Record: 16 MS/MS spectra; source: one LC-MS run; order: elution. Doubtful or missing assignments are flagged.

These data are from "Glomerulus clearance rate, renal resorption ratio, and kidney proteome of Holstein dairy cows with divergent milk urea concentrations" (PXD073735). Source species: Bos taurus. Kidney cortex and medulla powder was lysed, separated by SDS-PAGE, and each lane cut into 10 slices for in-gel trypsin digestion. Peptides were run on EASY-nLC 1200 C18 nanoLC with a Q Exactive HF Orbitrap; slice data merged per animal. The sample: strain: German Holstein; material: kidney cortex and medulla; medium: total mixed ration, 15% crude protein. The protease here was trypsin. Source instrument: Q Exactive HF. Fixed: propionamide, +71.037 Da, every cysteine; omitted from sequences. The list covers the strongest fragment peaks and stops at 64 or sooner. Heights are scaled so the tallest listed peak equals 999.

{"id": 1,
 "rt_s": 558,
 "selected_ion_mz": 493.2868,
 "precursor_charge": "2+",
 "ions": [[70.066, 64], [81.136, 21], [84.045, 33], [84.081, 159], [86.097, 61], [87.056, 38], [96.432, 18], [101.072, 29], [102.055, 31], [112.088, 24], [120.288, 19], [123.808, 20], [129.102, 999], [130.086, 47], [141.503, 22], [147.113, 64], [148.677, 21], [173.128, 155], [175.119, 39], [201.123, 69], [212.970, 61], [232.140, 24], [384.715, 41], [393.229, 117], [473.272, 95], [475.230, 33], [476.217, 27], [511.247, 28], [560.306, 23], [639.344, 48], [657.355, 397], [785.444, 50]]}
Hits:
1. SLKPTPQSK	high, 85%
Precursor error: -1.4 ppm
Explained intensity: 83%
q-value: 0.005
Precursor neutral mass: 984.559 Da
Peak labels:
immonium P	70.066
immonium Q-NH3	84.045
immonium K-NH3	84.081
immonium L/I	86.097
immonium Q	101.072
y1-H2O	129.102
y1-NH3	130.086
y1	147.113
a2	173.128
b2	201.123
y7-NH3^2+	384.715
y7^2+	393.229
internal PTPQS	511.247
y5	560.306
y6-H2O	639.344
y6	657.355
y7	785.444

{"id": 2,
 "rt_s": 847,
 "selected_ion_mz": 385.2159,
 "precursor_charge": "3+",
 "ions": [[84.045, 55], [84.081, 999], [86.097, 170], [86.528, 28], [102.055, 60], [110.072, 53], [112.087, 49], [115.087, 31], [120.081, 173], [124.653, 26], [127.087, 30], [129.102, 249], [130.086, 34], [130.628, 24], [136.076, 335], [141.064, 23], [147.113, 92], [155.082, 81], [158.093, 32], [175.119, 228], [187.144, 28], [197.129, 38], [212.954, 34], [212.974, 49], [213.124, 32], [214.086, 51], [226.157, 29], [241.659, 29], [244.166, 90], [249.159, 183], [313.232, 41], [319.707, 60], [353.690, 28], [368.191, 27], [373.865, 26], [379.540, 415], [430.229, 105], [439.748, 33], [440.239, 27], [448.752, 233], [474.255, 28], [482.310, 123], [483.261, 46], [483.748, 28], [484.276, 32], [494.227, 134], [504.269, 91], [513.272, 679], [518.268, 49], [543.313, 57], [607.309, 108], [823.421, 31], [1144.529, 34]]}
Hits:
1. KEEERPPLR	high, 90%
Precursor error: +0.6 ppm
Explained intensity: 57%
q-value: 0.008
Precursor neutral mass: 1152.626 Da
Peak labels:
immonium E-H2O	84.045
immonium K-NH3	84.081
immonium L/I	86.097
immonium E	102.055
immonium R-NH3	112.087
y1-NH3	158.093
y1	175.119
y4^2+	241.659
y5^2+	319.707
parent-NH3^3+	379.540
y7-H2O^2+	439.748
y7-NH3^2+	440.239
y7^2+	448.752
y4	482.310
y8-H2O^2+	504.269
y8^2+	513.272

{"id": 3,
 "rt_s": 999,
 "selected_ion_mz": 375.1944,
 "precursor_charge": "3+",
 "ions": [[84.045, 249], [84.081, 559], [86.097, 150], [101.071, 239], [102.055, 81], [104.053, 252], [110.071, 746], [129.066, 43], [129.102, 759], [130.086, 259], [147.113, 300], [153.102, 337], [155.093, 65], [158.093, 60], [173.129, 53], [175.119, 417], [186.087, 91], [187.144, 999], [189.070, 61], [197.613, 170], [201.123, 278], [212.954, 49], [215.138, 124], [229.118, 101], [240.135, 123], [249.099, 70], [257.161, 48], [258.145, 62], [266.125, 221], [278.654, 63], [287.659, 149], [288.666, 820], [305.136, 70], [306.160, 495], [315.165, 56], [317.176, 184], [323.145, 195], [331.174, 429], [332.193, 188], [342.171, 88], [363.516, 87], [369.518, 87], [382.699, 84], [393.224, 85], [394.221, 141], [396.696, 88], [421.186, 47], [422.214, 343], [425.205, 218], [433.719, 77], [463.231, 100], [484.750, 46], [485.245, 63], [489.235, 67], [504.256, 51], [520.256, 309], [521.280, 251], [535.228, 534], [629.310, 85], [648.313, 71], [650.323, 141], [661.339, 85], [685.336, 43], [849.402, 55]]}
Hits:
1. NVTFRCGQK	low, 45%
Precursor neutral mass: 1122.561 Da
Peak labels:
immonium Q-NH3	84.045
immonium K-NH3	84.081
immonium Q	101.071
y1-H2O	129.102
y1-NH3	130.086
y1	147.113
y2-H2O	257.161
y2-NH3	258.145
b3	315.165
y3	332.193
parent-NH3^3+	369.518
b6^2+	396.696
b7^2+	425.205
b8^2+	489.235
b7	849.402

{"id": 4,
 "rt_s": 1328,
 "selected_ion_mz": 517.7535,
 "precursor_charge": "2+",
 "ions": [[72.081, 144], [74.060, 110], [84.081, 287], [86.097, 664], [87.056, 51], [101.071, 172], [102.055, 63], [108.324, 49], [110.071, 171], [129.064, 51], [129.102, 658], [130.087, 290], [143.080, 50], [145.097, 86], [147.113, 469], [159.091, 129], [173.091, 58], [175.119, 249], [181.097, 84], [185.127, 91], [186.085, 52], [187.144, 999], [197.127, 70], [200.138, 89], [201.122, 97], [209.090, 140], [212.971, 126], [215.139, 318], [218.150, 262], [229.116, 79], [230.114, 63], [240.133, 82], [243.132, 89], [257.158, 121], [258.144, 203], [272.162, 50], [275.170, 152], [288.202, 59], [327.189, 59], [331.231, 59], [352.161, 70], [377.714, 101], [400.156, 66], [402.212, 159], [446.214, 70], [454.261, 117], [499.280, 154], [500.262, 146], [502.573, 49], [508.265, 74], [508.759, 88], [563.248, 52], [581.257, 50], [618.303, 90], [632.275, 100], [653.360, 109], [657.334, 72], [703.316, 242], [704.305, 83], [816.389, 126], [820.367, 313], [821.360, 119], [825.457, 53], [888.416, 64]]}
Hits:
1. TLSDVEDQK	moderate, 65%
Precursor neutral mass: 1033.492 Da
Peak labels:
immonium V	72.081
a1	74.060
immonium K-NH3	84.081
immonium L/I	86.097
immonium Q	101.071
immonium E	102.055
y1-H2O	129.102
y1-NH3	130.087
y1	147.113
a2	187.144
b2-H2O	197.127
b2	215.139
y2-H2O	257.158
y2-NH3	258.144
y2	275.170
y5	618.303
y7	820.367

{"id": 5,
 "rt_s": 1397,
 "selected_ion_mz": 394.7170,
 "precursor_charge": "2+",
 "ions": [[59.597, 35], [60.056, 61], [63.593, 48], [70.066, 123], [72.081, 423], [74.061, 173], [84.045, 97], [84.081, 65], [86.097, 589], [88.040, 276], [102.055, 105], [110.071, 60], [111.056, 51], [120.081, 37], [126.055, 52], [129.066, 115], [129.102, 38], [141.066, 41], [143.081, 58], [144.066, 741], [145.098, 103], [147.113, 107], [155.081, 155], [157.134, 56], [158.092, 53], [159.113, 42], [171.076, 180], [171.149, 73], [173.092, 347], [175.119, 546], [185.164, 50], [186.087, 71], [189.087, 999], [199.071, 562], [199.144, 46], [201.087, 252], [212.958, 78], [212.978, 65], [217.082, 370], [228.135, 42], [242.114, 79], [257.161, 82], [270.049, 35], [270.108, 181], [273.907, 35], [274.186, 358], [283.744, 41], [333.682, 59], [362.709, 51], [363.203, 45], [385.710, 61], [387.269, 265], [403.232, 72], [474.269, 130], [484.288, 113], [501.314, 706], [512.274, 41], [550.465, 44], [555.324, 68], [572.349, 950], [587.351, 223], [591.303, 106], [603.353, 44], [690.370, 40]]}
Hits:
1. DTANLVR	high, 90%
Precursor error: +0.8 ppm
Explained intensity: 67%
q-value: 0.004
Precursor neutral mass: 787.419 Da
Peak labels:
immonium V	72.081
immonium T	74.061
immonium L/I	86.097
a1	88.040
internal TA-CO	145.098
internal TA-H2O	155.081
y1-NH3	158.092
internal TA	173.092
y1	175.119
internal AN	186.087
a2	189.087
b2-H2O	199.071
b2	217.082
internal NL	228.135
y2-NH3	257.161
b3-H2O	270.108
y2	274.186
parent-H2O^2+	385.710
y3	387.269
y4-NH3	484.288
y4	501.314
y5-NH3	555.324
y5	572.349

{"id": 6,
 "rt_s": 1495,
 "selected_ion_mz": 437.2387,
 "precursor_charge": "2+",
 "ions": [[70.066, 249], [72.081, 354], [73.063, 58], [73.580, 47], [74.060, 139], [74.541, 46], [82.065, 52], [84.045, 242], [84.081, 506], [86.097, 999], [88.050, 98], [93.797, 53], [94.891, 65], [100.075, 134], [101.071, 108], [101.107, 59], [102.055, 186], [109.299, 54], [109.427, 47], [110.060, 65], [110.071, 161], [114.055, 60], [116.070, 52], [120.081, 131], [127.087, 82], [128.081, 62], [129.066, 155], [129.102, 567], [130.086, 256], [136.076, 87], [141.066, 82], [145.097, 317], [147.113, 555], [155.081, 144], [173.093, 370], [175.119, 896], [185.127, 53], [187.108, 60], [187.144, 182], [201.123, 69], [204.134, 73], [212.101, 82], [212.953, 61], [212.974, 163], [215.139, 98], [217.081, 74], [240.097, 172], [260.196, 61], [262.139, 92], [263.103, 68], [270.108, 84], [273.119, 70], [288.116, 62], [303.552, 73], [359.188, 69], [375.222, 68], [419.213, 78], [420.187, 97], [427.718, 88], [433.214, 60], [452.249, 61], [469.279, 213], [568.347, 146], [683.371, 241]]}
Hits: unknown
Precursor neutral mass: 872.463 Da

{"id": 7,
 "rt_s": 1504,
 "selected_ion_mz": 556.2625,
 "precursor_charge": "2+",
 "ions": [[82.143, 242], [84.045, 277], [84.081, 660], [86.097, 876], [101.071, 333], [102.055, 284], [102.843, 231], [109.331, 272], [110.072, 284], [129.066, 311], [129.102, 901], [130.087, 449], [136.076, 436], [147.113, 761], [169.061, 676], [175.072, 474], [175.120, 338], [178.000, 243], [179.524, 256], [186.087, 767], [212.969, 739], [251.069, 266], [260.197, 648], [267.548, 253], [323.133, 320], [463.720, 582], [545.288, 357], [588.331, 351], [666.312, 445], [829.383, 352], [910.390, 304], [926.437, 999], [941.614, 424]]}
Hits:
1. GQPYEQYAR	high, 85%
Precursor error: +0.9 ppm
Explained intensity: 36%
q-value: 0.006
Precursor neutral mass: 1110.510 Da
Peak labels:
immonium E-H2O	84.045
immonium Q	101.071
immonium E	102.055
immonium Y	136.076
b2-NH3	169.061
y1	175.120
b2	186.087
y7^2+	463.720
y5	666.312
y6	829.383
y7	926.437

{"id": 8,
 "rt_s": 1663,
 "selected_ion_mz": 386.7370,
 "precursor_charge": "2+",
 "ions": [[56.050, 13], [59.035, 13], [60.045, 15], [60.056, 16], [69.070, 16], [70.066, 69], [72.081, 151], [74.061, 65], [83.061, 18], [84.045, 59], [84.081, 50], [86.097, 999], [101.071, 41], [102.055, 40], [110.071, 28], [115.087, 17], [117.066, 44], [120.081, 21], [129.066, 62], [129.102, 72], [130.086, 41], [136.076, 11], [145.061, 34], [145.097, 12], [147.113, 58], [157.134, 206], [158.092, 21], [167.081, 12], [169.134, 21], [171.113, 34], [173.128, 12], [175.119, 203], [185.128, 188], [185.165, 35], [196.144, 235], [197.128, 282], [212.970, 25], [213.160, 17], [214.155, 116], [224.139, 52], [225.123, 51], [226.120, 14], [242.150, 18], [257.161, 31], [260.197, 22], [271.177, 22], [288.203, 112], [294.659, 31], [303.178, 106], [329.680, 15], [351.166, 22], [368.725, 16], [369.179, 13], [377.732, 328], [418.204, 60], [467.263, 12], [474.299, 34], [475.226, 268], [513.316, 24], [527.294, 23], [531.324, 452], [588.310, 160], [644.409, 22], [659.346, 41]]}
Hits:
1. QIGSVIR	high, 90%
Precursor error: -1.1 ppm
Explained intensity: 55%
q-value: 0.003
Precursor neutral mass: 771.459 Da
Peak labels:
immonium S	60.045
immonium V	72.081
immonium Q-NH3	84.045
immonium L/I	86.097
a1	101.071
internal GS-CO	117.066
internal GS	145.061
y1-NH3	158.092
internal IG	171.113
y1	175.119
internal VI-CO	185.165
internal VI	213.160
a2	214.155
b2-H2O	224.139
b2-NH3	225.123
b2	242.150
y5-H2O^2+	257.161
a3	271.177
y2	288.203
b4-NH3	369.179
parent-H2O^2+	377.732
b5-H2O	467.263
y4	474.299
y5-H2O	513.316
y5	531.324
y6	644.409

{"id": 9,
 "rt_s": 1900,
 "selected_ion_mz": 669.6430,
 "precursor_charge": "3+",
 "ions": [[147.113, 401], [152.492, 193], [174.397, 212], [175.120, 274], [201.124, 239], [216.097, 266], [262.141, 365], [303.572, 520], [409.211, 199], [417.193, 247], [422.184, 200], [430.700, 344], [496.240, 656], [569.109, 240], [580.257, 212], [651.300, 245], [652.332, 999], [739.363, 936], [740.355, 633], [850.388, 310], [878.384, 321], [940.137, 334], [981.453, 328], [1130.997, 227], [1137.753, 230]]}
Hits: no reliable match
Precursor neutral mass: 2005.907 Da

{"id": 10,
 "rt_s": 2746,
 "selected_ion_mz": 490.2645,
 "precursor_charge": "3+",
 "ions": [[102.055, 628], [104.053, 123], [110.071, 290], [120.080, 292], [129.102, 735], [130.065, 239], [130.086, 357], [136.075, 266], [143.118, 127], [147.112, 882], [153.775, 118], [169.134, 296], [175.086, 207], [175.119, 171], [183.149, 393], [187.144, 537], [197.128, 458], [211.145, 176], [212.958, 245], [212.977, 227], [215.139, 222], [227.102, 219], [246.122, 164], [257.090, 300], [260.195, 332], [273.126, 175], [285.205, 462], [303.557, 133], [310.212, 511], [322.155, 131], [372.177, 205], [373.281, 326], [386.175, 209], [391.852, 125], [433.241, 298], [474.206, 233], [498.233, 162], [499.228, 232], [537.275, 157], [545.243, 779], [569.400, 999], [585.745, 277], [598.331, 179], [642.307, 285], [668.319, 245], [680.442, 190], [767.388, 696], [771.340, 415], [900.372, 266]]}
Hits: none found
Precursor neutral mass: 1467.772 Da

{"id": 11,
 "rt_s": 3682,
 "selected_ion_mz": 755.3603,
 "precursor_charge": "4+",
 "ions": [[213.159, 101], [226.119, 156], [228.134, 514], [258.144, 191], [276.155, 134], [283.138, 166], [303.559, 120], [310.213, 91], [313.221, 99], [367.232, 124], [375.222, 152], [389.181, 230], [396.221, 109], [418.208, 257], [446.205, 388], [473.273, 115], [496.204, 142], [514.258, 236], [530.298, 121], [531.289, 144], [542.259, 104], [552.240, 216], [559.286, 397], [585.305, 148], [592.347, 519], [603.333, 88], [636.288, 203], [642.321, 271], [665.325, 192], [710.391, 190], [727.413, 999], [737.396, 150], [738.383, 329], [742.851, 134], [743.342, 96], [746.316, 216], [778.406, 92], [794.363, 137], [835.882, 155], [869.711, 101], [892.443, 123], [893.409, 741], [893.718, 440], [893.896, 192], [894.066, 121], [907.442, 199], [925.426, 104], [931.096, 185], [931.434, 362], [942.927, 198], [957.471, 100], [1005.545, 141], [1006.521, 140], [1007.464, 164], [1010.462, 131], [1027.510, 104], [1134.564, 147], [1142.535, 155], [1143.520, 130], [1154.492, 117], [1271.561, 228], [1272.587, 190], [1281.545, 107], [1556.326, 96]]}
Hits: unknown
Precursor neutral mass: 3017.412 Da
Part of the spectrum fits: AGVLADDHLIEVNGENVEDASHEEVVEK (4+, m/z 755.11): b3 228.134, y2 276.155, y3 375.222, y5 603.333, y9 1027.510, y10 1142.535

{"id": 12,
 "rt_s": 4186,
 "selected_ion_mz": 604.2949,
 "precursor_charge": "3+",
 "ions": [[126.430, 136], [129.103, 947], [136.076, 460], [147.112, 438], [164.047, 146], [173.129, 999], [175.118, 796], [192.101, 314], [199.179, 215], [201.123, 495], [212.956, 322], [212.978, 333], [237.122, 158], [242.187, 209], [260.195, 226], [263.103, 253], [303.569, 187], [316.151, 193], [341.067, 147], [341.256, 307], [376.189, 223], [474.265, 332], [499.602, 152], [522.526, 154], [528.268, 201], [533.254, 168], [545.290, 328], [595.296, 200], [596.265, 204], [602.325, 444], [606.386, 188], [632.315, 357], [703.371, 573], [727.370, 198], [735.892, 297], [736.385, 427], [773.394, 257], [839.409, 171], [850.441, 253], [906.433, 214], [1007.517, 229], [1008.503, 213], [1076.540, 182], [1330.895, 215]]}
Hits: none found
Precursor neutral mass: 1809.863 Da
Part of the spectrum fits: LKVPPAINQFTQALDR (3+, m/z 604.35): y1 175.118, b2 242.187, b3 341.256, y4 474.265, y5 602.325, y6 703.371, y7 850.441

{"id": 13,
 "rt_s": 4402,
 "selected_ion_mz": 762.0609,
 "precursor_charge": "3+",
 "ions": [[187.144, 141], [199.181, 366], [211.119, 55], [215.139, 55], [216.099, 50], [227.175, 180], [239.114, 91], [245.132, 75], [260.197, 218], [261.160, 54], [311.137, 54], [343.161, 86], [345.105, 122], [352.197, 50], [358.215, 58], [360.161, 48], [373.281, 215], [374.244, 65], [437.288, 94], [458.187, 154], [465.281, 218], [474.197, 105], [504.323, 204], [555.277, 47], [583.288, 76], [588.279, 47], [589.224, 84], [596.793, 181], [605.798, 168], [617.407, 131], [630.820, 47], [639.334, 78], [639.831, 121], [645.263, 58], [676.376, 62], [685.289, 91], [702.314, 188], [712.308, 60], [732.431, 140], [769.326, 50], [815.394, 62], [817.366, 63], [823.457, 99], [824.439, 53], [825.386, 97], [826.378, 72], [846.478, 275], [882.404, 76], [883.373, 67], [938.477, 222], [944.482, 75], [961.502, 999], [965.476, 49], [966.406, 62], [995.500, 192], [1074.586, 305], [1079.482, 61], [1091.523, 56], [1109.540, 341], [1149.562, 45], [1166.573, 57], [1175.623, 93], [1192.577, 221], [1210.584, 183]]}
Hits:
1. IITHPNFNGNTLDNDIMLIK picked at isotope +1	high, 90%
Explained intensity: 62%
Precursor neutral mass: 2283.161 Da (M+1 peak)
Peak labels:
y3^2+	187.144
a2	199.181
internal TH-CO	211.119
internal IT	215.139
internal NT	216.099
b2	227.175
internal TH	239.114
internal IM	245.132
y2	260.197
internal LDN	343.161
internal DND	345.105
internal ITH	352.197
internal IML	358.215
internal DIM	360.161
y3	373.281
a4	437.288
internal LDND	458.187
b4	465.281
y4	504.323
b11-NH3^2+	596.793
y5	617.407
b6	676.376
y6	732.431
b15-NH3^2+	825.386
y7	846.478
y8-NH3	944.482
y8	961.502
y9	1074.586
b10-NH3	1091.523
y10	1175.623
b11-NH3	1192.577

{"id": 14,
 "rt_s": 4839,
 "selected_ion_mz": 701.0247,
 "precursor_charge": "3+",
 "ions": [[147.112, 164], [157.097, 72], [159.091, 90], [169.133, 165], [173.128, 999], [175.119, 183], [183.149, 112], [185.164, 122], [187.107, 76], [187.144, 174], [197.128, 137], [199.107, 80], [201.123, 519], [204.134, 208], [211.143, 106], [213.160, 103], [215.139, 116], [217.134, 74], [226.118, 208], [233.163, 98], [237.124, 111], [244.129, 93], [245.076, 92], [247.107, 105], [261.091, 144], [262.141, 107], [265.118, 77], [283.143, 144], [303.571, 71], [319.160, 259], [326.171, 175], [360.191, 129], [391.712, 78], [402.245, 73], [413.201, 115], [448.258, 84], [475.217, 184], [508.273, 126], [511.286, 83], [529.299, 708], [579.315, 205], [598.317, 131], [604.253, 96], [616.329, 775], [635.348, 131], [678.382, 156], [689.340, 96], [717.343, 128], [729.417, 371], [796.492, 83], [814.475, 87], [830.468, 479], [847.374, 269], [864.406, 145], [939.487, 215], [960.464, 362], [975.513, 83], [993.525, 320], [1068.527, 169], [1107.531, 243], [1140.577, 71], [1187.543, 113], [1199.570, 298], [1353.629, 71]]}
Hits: unknown
Precursor neutral mass: 2100.052 Da

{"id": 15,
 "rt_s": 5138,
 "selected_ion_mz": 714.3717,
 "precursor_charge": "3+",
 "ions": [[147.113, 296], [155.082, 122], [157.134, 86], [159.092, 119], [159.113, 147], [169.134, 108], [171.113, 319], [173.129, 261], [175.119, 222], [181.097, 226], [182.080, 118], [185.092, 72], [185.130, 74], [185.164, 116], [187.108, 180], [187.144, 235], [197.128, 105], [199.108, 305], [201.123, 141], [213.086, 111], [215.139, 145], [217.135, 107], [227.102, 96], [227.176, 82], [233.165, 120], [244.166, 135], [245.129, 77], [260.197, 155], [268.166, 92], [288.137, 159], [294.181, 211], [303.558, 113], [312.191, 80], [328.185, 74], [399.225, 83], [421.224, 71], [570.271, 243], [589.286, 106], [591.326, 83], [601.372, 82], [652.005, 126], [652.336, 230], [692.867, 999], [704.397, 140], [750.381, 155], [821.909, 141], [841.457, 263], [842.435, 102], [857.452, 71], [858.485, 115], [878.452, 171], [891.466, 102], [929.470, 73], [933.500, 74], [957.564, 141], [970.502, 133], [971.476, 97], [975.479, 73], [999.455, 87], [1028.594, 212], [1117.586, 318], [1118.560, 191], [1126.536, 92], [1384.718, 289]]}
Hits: no peptide assigned
Precursor neutral mass: 2140.093 Da

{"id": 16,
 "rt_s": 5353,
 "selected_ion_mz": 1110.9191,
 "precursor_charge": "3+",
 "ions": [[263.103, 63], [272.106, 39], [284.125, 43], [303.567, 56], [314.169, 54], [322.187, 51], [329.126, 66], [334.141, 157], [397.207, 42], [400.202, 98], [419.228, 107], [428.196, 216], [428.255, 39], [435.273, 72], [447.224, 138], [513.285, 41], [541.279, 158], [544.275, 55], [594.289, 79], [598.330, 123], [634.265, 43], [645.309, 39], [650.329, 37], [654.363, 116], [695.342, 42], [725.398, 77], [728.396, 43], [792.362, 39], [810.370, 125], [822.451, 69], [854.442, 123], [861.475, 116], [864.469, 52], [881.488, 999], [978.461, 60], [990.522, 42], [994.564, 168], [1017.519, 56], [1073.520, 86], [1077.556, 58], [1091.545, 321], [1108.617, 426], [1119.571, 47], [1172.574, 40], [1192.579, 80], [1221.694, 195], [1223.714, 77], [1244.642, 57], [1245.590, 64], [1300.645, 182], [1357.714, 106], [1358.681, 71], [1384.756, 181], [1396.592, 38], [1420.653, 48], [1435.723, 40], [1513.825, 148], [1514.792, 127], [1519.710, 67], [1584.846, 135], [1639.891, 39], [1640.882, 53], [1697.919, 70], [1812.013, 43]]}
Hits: no peptide assigned
Precursor neutral mass: 3329.735 Da